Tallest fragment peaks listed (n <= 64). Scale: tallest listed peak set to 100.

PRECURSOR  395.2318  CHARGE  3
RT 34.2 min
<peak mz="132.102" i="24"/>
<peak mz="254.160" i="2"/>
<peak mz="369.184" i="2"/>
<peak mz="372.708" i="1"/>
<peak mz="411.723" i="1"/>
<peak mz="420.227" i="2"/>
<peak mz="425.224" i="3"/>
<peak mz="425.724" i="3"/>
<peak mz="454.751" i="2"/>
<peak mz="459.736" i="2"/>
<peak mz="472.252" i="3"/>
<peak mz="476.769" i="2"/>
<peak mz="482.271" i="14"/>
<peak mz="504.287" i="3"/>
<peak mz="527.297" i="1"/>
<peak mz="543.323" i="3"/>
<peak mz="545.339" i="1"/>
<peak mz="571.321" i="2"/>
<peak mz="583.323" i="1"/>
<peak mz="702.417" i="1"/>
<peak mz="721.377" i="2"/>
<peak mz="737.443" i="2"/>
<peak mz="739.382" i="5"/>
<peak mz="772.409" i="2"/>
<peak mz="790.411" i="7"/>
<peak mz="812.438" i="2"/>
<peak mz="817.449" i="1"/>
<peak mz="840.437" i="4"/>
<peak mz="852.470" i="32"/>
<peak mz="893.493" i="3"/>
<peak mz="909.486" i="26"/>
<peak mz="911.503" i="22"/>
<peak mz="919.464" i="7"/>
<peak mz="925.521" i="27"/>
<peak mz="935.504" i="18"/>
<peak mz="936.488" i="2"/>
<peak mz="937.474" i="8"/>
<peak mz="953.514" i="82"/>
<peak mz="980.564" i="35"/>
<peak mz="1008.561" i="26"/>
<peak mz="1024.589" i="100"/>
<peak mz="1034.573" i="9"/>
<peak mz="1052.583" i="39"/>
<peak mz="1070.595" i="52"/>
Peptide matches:
1. IPRDVRDTVL [99%]
Modified residues: none | Formula: C51H90N16O16 | Mass error: +1.3 ppm | Intensity explained: 70% | Bonds covered: 7 of 9 | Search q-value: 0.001 | Protein: Zinc finger CCCH domain-containing protein 18 (ZC3H18, Q86VM9) | Taxon: Homo sapiens | Stretches of unproven order: P2-R3, V5-R6
Assigned peaks: 132.10 is y1 | 254.16 is int(PR) | 472.25 is int(VRDT) | 482.27 is b4 | 702.42 is y6 | 737.44 is b6 | 739.38 is int(PRDVRD) | 817.45 is y7 | 852.47 is b7 | 925.52 is a8 | 935.50 is b8-H2O | 936.49 is b8-NH3 | 953.51 is b8 | 1024.59 is a9 | 1034.57 is b9-H2O | 1052.58 is b9 | 1070.60 is y9

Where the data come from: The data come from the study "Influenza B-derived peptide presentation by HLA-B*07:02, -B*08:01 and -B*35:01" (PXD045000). The sample is from Homo sapiens. Recorded for this sample: strain: C1R.B*07:02; material: B-lymphoblastoid cells; genotype: transfected with HLA-B*07:02; treatment: uninfected; extract: HLA class I peptides immunopurified with W6/32 antibody; fraction: pool 6. Protease digestion: not performed. Data were collected on Q Exactive.